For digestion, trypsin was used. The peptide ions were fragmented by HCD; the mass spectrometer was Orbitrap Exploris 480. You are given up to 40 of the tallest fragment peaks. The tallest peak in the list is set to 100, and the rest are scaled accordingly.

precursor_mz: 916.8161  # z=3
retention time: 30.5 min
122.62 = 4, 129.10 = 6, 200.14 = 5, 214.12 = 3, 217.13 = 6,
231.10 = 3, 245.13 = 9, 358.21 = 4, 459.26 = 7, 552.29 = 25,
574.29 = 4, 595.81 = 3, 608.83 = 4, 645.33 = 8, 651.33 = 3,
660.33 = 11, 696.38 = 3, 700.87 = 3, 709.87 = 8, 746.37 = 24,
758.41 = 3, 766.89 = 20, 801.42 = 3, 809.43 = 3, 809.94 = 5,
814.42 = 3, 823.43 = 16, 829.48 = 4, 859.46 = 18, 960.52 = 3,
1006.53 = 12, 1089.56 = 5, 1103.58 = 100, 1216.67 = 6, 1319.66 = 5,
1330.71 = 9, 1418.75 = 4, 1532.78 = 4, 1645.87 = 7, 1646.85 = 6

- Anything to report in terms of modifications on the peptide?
  No, there is none to report.

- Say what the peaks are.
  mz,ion
129.10,y(1)-H2O
200.14,b(2)
214.12,internal VN
217.13,internal PF-CO
231.10,internal ET
245.13,internal PF
358.21,internal LPF
459.26,y(5)
552.29,y(11)²⁺
574.29,y(6)
595.81,b(11)²⁺
608.83,y(12)²⁺
645.33,y(7)
651.33,b(12)-H2O²⁺
660.33,b(12)²⁺
700.87,b(13)-H2O²⁺
709.87,b(13)²⁺
746.37,y(8)
766.89,b(14)²⁺
814.42,b(15)-H2O²⁺
823.43,b(15)²⁺
829.48,b(8)
859.46,y(9)
960.52,b(9)
1006.53,y(10)
1089.56,b(10)
1103.58,y(11)
1216.67,y(12)
1319.66,b(12)
1330.71,y(13)
1532.78,b(14)
1645.87,b(15)

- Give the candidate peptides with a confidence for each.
  AKKELSTAMETEVNLPFITADASGPK
Reliability: 0.99
Runners-up: n/a

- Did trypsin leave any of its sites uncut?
  Uncut after K2 and K3; total 2.

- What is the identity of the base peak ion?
  The ion at m/z 1103.58 is y(11), corresponding to the last 11 residues (PFITADASGPK), charge 1+.

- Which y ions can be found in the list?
  y5, y6, y7, y8, y9, y10, y11, y12 and y13.